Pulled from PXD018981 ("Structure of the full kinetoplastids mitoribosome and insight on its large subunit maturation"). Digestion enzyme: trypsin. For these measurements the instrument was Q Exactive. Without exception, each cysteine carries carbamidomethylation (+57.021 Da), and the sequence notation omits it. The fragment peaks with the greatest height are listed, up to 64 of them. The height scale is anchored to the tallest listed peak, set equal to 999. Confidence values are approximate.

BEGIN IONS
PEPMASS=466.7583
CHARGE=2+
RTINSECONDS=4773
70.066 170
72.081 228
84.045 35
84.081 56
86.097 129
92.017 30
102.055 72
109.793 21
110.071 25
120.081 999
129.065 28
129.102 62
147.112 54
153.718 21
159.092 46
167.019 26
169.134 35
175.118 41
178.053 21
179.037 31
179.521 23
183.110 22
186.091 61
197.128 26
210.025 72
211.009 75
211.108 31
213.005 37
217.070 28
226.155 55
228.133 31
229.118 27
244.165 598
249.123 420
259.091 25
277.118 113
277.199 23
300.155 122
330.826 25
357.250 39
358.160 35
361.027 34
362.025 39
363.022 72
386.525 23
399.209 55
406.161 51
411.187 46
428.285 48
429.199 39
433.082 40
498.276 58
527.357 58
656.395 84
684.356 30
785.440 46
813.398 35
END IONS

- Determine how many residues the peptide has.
  A total of 8 residues.

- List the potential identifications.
  * FEEVAIPK, probability 0.99

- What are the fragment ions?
    70.07 imm. P
  72.08 imm. V
  84.05 imm. E-H2O
  84.08 imm. K-NH3
  86.10 imm. L/I
  102.06 imm. E
  120.08 imm. F
  129.10 y1-H2O
  147.11 y1
  211.11 int(EV-H2O)
  226.16 y2-H2O
  229.12 int(EV)
  244.17 y2
  249.12 a2
  259.09 int(EE)
  277.12 b2
  300.16 int(EVA)
  357.25 y3
  358.16 int(EEV)
  406.16 b3
  428.29 y4
  429.20 int(EEVA)
  527.36 y5
  656.40 y6
  785.44 y7

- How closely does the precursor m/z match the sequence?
  +0.6 ppm, based on a calculated m/z of 466.7580.

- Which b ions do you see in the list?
  b2 and b3.

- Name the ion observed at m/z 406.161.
  The peak at m/z 406.161 is b3: the first 3 residues (FEE), charge 1+.

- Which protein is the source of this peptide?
  Uncharacterized protein (ECC02_003637, A0A7J6YBB4, Trypanosoma cruzi), residues 167 to 174 (other genes whose proteins hold it: 2).